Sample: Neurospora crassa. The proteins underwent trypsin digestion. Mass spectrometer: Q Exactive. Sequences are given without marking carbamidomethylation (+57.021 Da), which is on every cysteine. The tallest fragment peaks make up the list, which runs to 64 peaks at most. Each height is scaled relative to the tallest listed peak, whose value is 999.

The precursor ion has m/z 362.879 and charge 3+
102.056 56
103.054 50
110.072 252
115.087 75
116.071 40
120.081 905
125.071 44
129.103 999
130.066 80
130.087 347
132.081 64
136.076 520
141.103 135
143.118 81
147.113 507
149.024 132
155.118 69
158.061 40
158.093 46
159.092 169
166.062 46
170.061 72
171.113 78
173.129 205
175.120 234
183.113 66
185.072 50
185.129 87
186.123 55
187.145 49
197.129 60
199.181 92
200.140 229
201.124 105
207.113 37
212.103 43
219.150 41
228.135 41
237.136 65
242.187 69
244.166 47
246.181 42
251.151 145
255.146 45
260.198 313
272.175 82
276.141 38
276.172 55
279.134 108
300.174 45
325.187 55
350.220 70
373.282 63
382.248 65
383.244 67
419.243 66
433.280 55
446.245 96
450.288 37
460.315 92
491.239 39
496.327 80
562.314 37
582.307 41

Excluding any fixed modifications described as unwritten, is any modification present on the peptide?
No reportable modification.

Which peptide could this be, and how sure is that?
FKYSTSILK
Probability: 0.99

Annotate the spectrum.
mz,ion
120.081,immonium F
129.103,y1-H2O
130.087,y1-NH3
136.076,immonium Y
147.113,y1
187.145,y3++
242.187,y2-H2O
260.198,y2
276.172,b2
373.282,y3
460.315,y4

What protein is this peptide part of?
Glycylpeptide N-tetradecanoyltransferase (gtt-1, Q7S3C8), residues 235 to 243.

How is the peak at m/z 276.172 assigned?
Peak at m/z 276.172, assigned b2: the first 2 residues (FK), charge 1+.

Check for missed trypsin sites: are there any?
Count: 1. Location: after K2.

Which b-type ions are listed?
b2.